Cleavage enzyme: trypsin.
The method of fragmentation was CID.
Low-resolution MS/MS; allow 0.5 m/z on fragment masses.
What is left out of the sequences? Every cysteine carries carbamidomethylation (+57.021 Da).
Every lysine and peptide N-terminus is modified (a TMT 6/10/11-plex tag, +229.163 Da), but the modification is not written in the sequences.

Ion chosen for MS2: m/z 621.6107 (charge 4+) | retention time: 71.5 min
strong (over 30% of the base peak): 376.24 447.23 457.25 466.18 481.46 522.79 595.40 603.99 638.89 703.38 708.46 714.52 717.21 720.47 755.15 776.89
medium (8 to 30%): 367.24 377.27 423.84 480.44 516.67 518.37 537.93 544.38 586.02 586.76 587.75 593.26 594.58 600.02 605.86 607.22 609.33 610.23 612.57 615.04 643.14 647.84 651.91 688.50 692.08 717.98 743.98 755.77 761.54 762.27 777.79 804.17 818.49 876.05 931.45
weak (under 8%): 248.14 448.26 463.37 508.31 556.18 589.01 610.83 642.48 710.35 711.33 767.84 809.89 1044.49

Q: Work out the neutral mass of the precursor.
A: Evaluating 4 × (m/z − 1.00728) gives 2482.414 Da.

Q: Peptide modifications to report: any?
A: No.

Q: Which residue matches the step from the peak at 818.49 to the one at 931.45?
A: Spacing 112.96 -> leucine or isoleucine (L/I), residue mass 113.08.

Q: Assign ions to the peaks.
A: 720.47 is y_8^2; 776.89 is y_9^2; 522.79 is b_8^2; 376.24 is y_1; 595.40 is b_9-H2O^2 or y_6^2; 717.21 is b_5; 638.89 is b_10-H2O^2 or y_7^2; 481.46 is y_4^2; 537.93 is y_5^2; 647.84 is b_10^2; 367.24 is y_2^2; 423.84 is y_3^2; 931.45 is b_7; 762.27 is b_12^2; 876.05 is b_14^2; 818.49 is b_6; 377.27 is y_1 13C; 1044.49 is b_8; 556.18 is y_10^3

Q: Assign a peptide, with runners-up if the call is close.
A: AGTEETILYSDIDLKK
Est. probability: 0.99

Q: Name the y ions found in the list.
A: y1, y2, y3, y4, y5, y8, y9 and y10.

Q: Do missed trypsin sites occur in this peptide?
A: It contains 1, located after K15.